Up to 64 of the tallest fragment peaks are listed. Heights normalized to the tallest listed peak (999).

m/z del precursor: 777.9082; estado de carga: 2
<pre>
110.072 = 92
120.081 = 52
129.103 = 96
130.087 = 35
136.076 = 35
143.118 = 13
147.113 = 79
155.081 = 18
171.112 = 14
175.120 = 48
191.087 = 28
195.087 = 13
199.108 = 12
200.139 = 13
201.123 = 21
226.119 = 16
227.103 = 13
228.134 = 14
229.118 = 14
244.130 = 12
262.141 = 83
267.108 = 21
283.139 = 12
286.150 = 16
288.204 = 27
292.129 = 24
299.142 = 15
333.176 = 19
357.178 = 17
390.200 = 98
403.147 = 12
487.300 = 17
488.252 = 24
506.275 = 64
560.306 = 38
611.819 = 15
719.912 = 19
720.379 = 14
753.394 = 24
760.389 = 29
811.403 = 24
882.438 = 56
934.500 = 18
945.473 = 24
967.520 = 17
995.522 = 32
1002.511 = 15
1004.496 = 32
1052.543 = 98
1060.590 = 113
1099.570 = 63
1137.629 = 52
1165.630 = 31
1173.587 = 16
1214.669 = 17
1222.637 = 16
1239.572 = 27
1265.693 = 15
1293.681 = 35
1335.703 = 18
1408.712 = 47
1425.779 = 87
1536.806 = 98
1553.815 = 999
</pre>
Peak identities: y1 +K = 147.113 | y2 +D = 262.141 | y3 +A = 333.176 | y4 +G = 390.200 | y6 +GI = 560.306 | y10 = 1002.511 | y14 = 1425.779 | b2 +ER = 286.150 | b7 = 753.394 | b8 +E = 882.438 | b9 +L = 995.522 | b10 +G = 1052.543 | b11 +I = 1165.630 | b12 +G = 1222.637 | b12^2 = 611.819 | b13 +A = 1293.681 | b14 +D = 1408.712 | y1-H2O = 129.103 | y1-NH3 = 130.087 | y2-H2O = 244.130 | a9 = 967.520 | a11 = 1137.629 | a13 = 1265.693 | internal GIG = 228.134 | internal IGAD = 357.178
Peptide: ERGPLAEELGIGADK (confidence 0.99)
PTMs: none
Chemical formula: C66H111N19O24
Calculated monoisotopic mass: 1553.8049 Da
Error: -2.0 ppm
Protein match: CDP-glycerol:poly(Glycerophosphate) glycerophosphotransferase (tagF1, A0ABY3Z5T2)
Residues whose order the peaks leave open: G3-L5, A6-E7

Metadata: Organism of origin: Streptomyces rimosus subsp. rimosus. Conditions of this sample: material: cells. The proteins were cleaved with trypsin. Spectra were acquired on Q Exactive HF. Processing: isotope clusters collapsed and converted to charge 1; other peaks left as measured.